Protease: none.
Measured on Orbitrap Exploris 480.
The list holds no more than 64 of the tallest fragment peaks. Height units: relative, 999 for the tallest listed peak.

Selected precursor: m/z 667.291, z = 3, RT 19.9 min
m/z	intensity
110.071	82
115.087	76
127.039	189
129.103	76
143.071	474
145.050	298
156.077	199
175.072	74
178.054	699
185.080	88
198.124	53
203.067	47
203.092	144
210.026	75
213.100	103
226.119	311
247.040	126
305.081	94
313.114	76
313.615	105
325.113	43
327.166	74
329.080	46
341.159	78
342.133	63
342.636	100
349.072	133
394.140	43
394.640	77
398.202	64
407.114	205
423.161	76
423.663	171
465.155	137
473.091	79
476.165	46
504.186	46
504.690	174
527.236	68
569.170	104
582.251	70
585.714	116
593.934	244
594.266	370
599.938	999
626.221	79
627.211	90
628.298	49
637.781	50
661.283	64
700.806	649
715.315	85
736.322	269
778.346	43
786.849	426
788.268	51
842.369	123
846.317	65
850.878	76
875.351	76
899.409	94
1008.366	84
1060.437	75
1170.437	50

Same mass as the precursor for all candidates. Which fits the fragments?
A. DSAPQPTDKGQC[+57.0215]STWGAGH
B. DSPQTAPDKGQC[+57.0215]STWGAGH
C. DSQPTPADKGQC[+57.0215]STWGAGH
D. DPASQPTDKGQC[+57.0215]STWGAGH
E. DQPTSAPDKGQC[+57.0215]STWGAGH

B (DSPQTAPDKGQC[+57.0215]STWGAGH).

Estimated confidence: 99%
Peak identities:
110.071	H immonium
156.077	y1
175.072	a2
203.067	b2
213.100	y2
327.166	int. PQT
341.159	y4
398.202	int. PQTA
527.236	y5
582.251	b6-H2O
599.938	y17^3+
661.283	parent-H2O^3+
700.806	y13^2+
715.315	y7
736.322	y14^2+
778.346	y15-NH3^2+
786.849	y15^2+
842.369	y16-NH3^2+
850.878	y16^2+
875.351	y8
899.409	y17^2+
1060.437	y10